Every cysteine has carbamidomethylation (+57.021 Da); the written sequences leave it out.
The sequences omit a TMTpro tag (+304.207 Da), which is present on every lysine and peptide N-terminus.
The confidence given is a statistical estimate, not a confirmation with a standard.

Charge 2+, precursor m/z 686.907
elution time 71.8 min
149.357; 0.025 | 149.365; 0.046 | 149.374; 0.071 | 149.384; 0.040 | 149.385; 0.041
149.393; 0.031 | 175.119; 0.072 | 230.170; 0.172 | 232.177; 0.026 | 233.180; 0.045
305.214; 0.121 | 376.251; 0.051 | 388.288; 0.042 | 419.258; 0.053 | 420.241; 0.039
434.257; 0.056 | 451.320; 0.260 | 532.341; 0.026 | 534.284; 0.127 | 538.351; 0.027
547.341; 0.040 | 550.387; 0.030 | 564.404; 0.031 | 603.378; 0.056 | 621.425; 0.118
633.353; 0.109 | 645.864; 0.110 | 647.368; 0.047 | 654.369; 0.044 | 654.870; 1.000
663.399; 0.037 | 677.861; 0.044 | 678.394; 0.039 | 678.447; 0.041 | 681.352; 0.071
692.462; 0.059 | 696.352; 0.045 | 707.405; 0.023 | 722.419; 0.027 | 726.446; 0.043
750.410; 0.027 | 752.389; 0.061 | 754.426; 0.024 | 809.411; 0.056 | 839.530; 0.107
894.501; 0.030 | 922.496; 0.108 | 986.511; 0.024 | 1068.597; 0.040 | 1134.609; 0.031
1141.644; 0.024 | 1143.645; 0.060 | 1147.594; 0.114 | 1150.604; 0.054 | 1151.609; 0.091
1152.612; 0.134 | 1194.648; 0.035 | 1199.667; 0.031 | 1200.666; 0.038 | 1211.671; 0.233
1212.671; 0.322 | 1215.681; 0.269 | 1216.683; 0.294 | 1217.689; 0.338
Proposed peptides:
* NDFAGLK: secure, 99%
Mods: only the fixed ones; Formula: C50[13C]14H103N11[15N]4O17; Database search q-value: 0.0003; Protein: Slit homolog 1 protein (SLIT1, O75093); Taxon: Homo sapiens; Measured neutral mass: 1371.799 Da
Marked peaks: 305.21 cleaved tag, 419.26 b1, 451.32 y1, 534.28 b2, 564.40 y2, 621.43 y3, 678.39 p-NH3++, 681.35 b3, 692.46 y4, 752.39 b4, 809.41 b5, 839.53 y5, 894.50 a6, 922.50 b6

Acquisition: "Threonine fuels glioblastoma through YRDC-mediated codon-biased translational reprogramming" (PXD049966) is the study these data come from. Species sampled: Homo sapiens. The sample: strain: GSC456; material: glioblastoma stem cells; health: glioblastoma; fraction: 04. Proteolysis was carried out with trypsin. Spectra were recorded on Orbitrap Fusion Lumos using HCD fragmentation.